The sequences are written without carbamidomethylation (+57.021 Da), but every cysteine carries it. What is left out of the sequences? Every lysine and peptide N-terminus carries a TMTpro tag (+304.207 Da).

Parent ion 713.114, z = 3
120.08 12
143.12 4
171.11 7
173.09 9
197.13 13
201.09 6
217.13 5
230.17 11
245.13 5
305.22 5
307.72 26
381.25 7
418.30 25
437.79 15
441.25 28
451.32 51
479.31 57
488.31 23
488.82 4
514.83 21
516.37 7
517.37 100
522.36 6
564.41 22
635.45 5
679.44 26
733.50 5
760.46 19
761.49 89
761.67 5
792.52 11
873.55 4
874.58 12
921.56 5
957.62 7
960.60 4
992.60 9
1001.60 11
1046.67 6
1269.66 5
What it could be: {"LVPFITAVAELDLK": "secure, 99%"}
Bond coverage: 11 of 13
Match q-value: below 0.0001
Order taken from the database: P3-F4, T6-A7
Annotation: b2 517.37; b4 761.49; y1 451.32; y3 679.44; b1 418.30; y2 564.41; VP internal 197.13; b5 874.58; F immonium 120.08; y4 792.52; TA internal 173.09; y6 992.60; b6-H2O 957.62; AV internal 171.11; AE internal 201.09; b7 1046.67; tag ion 305.22; y5 921.56; a4 733.50; PF internal 245.13; PF-CO internal 217.13; AV-CO internal 143.12

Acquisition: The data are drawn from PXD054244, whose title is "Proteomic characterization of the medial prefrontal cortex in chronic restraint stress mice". The sample was taken from Mus musculus. Sample conditions: material: medial prefrontal cortex. For digestion, trypsin was used. Instrument for these spectra: Orbitrap Fusion Lumos.